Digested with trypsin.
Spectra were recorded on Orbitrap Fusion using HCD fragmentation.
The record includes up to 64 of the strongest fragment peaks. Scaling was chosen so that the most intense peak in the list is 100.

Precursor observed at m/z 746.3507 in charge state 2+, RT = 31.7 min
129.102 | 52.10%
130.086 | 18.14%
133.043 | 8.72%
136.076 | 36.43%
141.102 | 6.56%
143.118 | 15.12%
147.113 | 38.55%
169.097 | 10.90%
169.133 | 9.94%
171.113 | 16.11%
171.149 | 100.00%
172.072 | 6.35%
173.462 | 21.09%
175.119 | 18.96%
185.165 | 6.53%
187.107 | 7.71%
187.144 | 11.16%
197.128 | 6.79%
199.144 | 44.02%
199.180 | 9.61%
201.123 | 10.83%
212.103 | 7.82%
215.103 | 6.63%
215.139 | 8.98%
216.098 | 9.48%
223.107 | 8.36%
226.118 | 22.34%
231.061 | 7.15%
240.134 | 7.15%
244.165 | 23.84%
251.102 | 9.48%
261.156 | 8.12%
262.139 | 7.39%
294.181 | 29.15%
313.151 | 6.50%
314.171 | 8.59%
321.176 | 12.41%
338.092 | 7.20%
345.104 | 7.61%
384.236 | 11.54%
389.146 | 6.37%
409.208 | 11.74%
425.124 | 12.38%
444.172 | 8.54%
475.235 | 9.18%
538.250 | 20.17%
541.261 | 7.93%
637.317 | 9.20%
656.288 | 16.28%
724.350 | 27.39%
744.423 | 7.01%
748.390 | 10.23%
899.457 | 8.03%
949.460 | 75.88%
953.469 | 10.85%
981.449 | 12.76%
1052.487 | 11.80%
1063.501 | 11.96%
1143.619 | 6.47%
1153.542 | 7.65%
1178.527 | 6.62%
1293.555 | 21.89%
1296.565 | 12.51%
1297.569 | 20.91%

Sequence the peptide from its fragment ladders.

For precursor m/z 746.3507 and charge 2+: neutral mass 1490.687 Da.

We read the y series from the C-terminus, starting from water plus a proton (19.018):
y1 147.113: +128.095 = K
y2 294.181: +147.068 = F
y3 409.208: +115.027 = D
y4 538.250: +129.042 = E
y5 637.317: +99.067 = V
y6 724.350: +87.033 = S
y8 949.460: +225.110 = a gap (could be P + Q, in either order)
y9 1063.501: +114.041 = N
y10 1178.527: +115.026 = D
y11 1293.555: +115.028 = D
Spacing between the final y ion and MH+: 198.14 = tentatively V + V

b ladder as read from the N-terminus, with a proton (1.007) as the base:
b2 199.144: +198.137 = tentatively V + V
b3 314.171: +115.027 = D

These singly charged ions give only part of the sequence: {198.137}DDN{225.110}SVEDFK.

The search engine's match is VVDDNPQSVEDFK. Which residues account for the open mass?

198.137: VV, 198.137 by calculation
225.110: PQ, 225.111 by calculation
The whole peptide comes to 1490.689 Da, against 1490.687 measured.

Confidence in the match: almost certain, 99%
Peak identities: 171.15 a_2, 949.46 y_8, 129.10 y_1-H2O, 199.14 b_2, 147.11 y_1, 294.18 y_2, 724.35 y_6, 226.12 int(PQ), 1293.56 y_11, 538.25 y_4, 130.09 y_1-NH3, 656.29 int(PQSVED), 1063.50 y_9, 409.21 y_3, 169.10 int(SV-H2O), 216.10 int(QS), 637.32 y_5, 475.24 y_8^2, 314.17 b_3, 444.17 int(VDDN), 541.26 int(PQSVE), 212.10 int(NP), 187.11 int(SV), 345.10 int(DDN), 231.06 int(DD), 215.10 int(VD), 1178.53 y_10, 313.15 int(PQS)